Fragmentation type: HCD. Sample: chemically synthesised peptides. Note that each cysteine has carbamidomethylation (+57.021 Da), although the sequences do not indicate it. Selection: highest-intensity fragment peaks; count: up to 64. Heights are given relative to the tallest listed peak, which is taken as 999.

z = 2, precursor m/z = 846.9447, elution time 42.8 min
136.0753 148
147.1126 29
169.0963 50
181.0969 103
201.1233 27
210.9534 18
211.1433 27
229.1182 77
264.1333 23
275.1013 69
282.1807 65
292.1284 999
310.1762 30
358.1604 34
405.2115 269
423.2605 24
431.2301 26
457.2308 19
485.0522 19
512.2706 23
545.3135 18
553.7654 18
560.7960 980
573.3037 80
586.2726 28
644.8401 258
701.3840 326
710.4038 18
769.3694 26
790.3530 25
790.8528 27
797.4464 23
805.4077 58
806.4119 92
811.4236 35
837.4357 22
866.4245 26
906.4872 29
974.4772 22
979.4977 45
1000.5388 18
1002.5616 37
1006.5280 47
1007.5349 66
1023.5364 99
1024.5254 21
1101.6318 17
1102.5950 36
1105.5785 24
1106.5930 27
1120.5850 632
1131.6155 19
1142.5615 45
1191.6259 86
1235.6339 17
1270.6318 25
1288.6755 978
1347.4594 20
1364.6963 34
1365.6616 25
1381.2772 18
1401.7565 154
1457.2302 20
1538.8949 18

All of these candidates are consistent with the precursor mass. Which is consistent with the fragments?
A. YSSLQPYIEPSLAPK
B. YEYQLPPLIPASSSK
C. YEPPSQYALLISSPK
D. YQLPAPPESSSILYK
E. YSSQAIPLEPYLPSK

D

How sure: 99%
Fragment assignments:
147.1126	y1
310.1762	y2
423.2605	y3
710.4038	y6
797.4464	y7
1023.5364	y9
512.2706	y9(2+)
1120.5850	y10
560.7960	y10(2+)
1191.6259	y11
1288.6755	y12
644.8401	y12(2+)
1401.7565	y13
701.3840	y13(2+)
292.1284	b2
405.2115	b3
573.3037	b5
1270.6318	b12
275.1013	b2-NH3
264.1333	a2
169.0963	int PA
201.1233	int SI
211.1433	int LP
282.1807	int LPA
136.0753	Imm-Y